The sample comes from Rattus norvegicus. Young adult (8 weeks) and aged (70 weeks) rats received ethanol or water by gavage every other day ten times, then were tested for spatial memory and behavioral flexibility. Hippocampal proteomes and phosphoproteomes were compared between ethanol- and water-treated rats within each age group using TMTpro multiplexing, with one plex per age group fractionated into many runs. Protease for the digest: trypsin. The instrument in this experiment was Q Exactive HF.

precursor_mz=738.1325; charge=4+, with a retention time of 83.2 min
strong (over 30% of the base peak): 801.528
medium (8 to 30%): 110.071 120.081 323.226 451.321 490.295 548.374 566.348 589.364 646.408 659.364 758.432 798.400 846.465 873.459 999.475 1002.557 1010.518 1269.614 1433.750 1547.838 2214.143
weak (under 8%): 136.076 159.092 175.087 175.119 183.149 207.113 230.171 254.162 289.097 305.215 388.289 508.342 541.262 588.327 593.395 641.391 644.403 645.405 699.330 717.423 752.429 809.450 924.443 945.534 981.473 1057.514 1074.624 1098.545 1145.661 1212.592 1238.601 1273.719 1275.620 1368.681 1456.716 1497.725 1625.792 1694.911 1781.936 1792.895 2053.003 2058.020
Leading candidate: TPVDQTGVSGGVASFIC[+57.0215]QATGDPRPK[+304.2071]
ID confidence: 90%
PTMs: carbamidomethylation on C17 and a TMTpro tag on K26 | Share of listed intensity explained: 44% | Cleavages seen: 12 of 25 | Protein's organism: Rattus norvegicus | Neutral mass: 2948.501 Da
Peak labels: 120.081 [F immonium] | 254.162 [int. PR] | 289.097 [int. C[+57.0215]Q] | 305.215 [cleaved tag] | 451.321 [y1] | 541.262 [b5] | 548.374 [y2] | 699.330 [b7] | 798.400 [b8] | 801.528 [y4] | 924.443 [b10-H2O] | 981.473 [b11-H2O] | 999.475 [b11] | 1074.624 [y7] | 1098.545 [b12] | 1145.661 [y8] | 1238.601 [b14-H2O] | 1273.719 [y9] | 1433.750 [y10]